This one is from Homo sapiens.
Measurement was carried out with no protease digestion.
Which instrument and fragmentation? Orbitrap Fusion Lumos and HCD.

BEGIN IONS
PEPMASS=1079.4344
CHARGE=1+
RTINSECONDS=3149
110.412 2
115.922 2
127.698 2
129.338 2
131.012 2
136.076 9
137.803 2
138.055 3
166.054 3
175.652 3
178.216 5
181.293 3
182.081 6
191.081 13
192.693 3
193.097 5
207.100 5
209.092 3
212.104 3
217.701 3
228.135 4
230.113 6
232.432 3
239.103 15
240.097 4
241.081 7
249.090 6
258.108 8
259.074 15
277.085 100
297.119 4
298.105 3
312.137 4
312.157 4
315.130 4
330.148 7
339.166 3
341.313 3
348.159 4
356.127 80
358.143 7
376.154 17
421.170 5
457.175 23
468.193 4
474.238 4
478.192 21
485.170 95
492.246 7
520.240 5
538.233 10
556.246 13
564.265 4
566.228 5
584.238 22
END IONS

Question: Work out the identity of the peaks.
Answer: y1 at 182.081, y2 at 239.103, b2 at 209.092, b3 at 356.127, b4 at 485.170, b5 at 584.238, y4-H2O at 478.192, b4-CH4SO at 421.170, b5-CH4SO at 520.240, b5-H2O at 566.228, a4 at 457.175, a5 at 556.246, int(VQ) at 228.135, int(QE-CO) at 230.113, int(QE-H2O) at 240.097, int(M[Oxidation]E-CO) at 249.090, int(QE) at 258.108, int(M[Oxidation]E-H2O) at 259.074, int(M[Oxidation]E) at 277.085, int(QEG-H2O) at 297.119, int(QEG) at 315.130, int(M[Oxidation]EV-H2O) at 358.143, int(M[Oxidation]EV) at 376.154, immonium Y at 136.076

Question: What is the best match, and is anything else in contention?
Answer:
#1 [Gln->pyro-Glu]-QPM[Oxidation]EVQEGY (99%)